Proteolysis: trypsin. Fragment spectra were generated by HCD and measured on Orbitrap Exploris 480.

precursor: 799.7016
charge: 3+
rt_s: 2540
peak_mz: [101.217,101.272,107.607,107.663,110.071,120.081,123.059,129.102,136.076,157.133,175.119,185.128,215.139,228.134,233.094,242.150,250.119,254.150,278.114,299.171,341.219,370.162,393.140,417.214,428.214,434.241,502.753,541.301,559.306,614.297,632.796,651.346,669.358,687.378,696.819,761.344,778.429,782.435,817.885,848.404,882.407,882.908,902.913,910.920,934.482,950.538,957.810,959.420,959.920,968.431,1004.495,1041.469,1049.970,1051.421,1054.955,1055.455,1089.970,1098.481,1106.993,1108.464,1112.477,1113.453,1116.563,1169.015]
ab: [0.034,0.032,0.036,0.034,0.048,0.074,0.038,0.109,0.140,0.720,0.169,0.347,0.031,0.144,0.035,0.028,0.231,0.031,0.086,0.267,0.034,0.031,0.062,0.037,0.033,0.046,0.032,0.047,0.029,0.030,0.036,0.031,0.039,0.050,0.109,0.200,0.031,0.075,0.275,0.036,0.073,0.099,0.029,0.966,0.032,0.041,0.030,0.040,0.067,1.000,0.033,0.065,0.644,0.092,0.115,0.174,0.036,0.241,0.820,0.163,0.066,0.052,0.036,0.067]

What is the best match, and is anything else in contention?
ALNYDGEIEQMERYAFYER
Match probability: 99%
Could also be: none in contention

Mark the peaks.
175.119 (y(1)); 614.297 (y(4)); 848.404 (y(6)); 1004.495 (y(7)); 502.753 (y(7)++); 632.796 (y(9)++); 696.819 (y(10)++); 761.344 (y(11)++); 817.885 (y(12)++); 882.407 (y(13)++); 910.920 (y(14)++); 968.431 (y(15)++); 1049.970 (y(16)++); 1106.993 (y(17)++); 185.128 (b(2)); 299.171 (b(3)); 959.420 (y(15)-H2O++); 959.920 (y(15)-NH3++); 1098.481 (y(17)-NH3++); 157.133 (a(2)); 228.134 (int LN); 250.119 (int NY-CO); 278.114 (int NY); 393.140 (int NYD); 120.081 (Imm-F); 136.076 (Imm-Y); 882.908 (y(13)++ isotope)

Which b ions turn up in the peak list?
b2 and b3.

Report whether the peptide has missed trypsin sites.
The chain stayed uncut after R13, which makes 1.

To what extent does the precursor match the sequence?
The expected m/z is 799.6987, making the error +3.6 ppm.

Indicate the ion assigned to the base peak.
m/z 968.431 is identified as y(15)++, representing the last 15 residues (DGEIEQMERYAFYER), charge 2+.